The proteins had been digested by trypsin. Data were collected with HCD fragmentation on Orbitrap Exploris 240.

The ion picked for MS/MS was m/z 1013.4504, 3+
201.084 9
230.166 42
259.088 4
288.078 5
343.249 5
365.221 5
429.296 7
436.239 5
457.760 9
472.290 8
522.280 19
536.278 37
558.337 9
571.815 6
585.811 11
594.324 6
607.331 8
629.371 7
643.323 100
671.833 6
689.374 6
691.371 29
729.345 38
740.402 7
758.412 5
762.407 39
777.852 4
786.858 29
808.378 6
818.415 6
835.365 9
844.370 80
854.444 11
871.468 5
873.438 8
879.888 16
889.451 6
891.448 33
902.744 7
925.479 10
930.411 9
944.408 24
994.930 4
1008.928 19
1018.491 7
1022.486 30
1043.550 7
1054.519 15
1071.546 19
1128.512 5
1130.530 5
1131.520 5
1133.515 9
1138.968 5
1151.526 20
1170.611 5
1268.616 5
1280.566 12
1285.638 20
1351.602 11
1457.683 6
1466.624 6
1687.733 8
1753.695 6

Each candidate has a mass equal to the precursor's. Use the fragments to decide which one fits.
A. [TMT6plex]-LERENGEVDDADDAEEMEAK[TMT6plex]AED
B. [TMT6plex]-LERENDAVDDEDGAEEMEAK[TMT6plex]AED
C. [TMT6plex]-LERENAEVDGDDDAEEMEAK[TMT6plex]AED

C

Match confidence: almost certain
Fragment assignments:
201.084 internal-AE
230.166 intact tag
259.088 internal-EE
288.078 internal-DGD
343.249 b1
429.296 internal-AK[TMT6plex]
436.239 b5^2
472.290 b2
536.278 b7^2
558.337 internal-EAK[TMT6plex]
585.811 b8^2
629.371 internal-EAK[TMT6plex]A
643.323 b9^2
671.833 b10^2
689.374 internal-MEAK[TMT6plex]
691.371 y4
729.345 b11^2
740.402 b4-17
762.407 y5
777.852 b12-18^2
786.858 b12^2
835.365 b13-18^2
844.370 b13^2
854.444 b5-17
871.468 b5
873.438 y6-18
879.888 b14^2
891.448 y6
925.479 b6-17
944.408 b15^2
1008.928 b16^2
1022.486 y7
1043.550 a7
1054.519 b7-17
1071.546 b7
1133.515 y8-18
1138.968 b18^2
1151.526 y8
1170.611 b8
1268.616 b9-17
1280.566 y9
1285.638 b9
1351.602 y10
1457.683 b11
1466.624 y11
1687.733 b13
1753.695 y14